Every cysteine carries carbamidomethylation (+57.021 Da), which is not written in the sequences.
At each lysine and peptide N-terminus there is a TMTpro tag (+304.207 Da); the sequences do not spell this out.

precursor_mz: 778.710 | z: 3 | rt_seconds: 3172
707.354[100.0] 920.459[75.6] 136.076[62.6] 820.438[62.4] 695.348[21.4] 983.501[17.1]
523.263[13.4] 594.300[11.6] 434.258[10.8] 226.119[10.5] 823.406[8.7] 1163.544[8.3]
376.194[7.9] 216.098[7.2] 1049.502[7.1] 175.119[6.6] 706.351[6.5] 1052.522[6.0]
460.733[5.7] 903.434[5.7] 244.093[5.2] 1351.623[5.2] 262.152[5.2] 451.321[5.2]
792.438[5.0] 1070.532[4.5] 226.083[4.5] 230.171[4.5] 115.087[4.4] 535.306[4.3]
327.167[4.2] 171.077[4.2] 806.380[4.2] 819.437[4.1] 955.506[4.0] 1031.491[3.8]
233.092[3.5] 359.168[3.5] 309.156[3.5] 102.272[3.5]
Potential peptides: {"ETGDIYSTNEPQTAFNSR": "99%"}
PTMs: only the fixed ones; Elemental formula: C93[13C]7H153N25[15N]2O37; Monoisotopic mass: 2333.1096 Da; Intensity explained: 93%; Bonds covered: 16 of 17; Neutral mass: 2333.108 Da; Residues the ladder does not order: G3-D4
Matched peaks: [(175.119, "y1"), (262.152, "y2"), (376.194, "y3"), (523.263, "y4"), (594.300, "y5"), (695.348, "y6"), (823.406, "y7"), (920.459, "y8"), (460.733, "y8++"), (1049.502, "y9"), (1163.544, "y10"), (1351.623, "y12"), (434.258, "b1"), (535.306, "b2"), (707.354, "b4"), (820.438, "b5"), (983.501, "b6"), (1070.532, "b7"), (359.168, "y3-NH3"), (806.380, "y7-NH3"), (903.434, "y8-NH3"), (1031.491, "y9-H2O"), (1052.522, "b7-H2O"), (792.438, "a5"), (955.506, "a6"), (216.098, "internal TN"), (226.083, "internal NE-H2O"), (226.119, "internal PQ"), (244.093, "internal NE"), (309.156, "internal PQT-H2O"), (327.167, "internal PQT"), (136.076, "imm. Y")]

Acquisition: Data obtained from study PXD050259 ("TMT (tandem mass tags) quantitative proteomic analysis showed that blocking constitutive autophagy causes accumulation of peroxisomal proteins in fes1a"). Origin (species): Arabidopsis thaliana. Digestion was done with trypsin. The spectra come from Q Exactive HF, and fragmentation was by HCD.